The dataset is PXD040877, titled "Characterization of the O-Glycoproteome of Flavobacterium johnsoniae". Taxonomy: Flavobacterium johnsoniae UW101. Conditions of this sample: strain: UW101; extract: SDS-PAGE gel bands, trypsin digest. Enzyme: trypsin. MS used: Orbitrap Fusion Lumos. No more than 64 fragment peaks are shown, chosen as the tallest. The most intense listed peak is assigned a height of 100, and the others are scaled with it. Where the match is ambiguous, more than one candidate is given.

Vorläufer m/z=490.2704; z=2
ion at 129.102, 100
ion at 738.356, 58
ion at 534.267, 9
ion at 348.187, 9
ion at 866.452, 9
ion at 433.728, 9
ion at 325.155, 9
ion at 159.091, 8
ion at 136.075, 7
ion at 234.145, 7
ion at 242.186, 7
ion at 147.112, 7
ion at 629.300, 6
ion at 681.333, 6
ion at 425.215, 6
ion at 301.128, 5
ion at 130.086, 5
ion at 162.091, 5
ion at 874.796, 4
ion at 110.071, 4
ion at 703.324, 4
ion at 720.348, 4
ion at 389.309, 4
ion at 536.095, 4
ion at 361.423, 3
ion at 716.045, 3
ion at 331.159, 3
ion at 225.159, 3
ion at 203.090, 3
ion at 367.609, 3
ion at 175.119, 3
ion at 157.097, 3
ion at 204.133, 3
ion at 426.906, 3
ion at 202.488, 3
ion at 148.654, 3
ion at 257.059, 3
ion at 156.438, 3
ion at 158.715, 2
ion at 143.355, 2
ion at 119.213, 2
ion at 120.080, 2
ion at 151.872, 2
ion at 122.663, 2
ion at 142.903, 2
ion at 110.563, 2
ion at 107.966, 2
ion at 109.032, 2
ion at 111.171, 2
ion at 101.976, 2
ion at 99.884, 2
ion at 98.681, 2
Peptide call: LKGFWNSK
Probability: 0.99
PTMs: none | Cleavages seen: 7 of 7
Assignments: F immonium (120.080), y1-H2O (129.102), y1-NH3 (130.086), y1 (147.112), W immonium (159.091), b2-NH3 (225.159), y2 (234.145), b2 (242.186), internal WN (301.128), y3-NH3 (331.159), y3 (348.187), y7-NH3^2+ (425.215), y7^2+ (433.728), y4 (534.267), y5 (681.333), y6-H2O (720.348), y6 (738.356), y7 (866.452)